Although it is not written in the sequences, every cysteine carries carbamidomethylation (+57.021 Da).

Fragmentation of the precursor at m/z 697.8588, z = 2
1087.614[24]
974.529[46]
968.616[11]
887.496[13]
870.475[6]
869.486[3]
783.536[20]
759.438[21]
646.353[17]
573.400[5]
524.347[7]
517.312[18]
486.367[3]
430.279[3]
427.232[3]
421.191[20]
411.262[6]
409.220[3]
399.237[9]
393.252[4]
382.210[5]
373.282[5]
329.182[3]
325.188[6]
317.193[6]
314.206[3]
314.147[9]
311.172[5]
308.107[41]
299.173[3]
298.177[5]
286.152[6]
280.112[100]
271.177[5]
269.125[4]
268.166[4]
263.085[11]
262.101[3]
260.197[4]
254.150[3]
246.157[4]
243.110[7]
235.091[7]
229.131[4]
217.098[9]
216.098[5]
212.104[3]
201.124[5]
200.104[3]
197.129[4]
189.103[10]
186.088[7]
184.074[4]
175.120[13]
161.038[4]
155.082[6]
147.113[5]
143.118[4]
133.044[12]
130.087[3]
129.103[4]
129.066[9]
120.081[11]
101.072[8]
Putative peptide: CFLSQLESLAAR
How sure: very high
Formula: C60H99N17O19S | Mass error: +0.5 ppm | Cleavages seen: 10 of 11 | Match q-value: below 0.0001 | Protein's organism: Neurospora crassa | Neutral mass: 1393.703 Da
Annotated peaks:
280.112	a2
974.529	y9
308.107	b2
1087.614	y10
759.438	y7
421.191	b3
517.312	y5
646.353	y6
887.496	y8
175.120	y1
133.044	a1
120.081	immonium F
101.072	immonium Q
317.193	y3
870.475	y8-NH3
311.172	int(LSQ-H2O)
201.124	int(LS)
216.098	int(SQ)
246.157	y2
229.131	y2-NH3
430.279	y4
869.486	y8-H2O
329.182	int(LSQ)

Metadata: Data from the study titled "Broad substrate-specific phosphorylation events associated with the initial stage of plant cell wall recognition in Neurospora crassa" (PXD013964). Species of origin: Neurospora crassa. Sample details: strain: FGSC 2489; genotype: wild type; medium: Vogel's salts, pre-grown on 2% sucrose; treatment: D-xylose; dose: 2 mM; time: 2 minute. Enzymatic digestion was performed using trypsin. Instrument for these spectra: Q Exactive.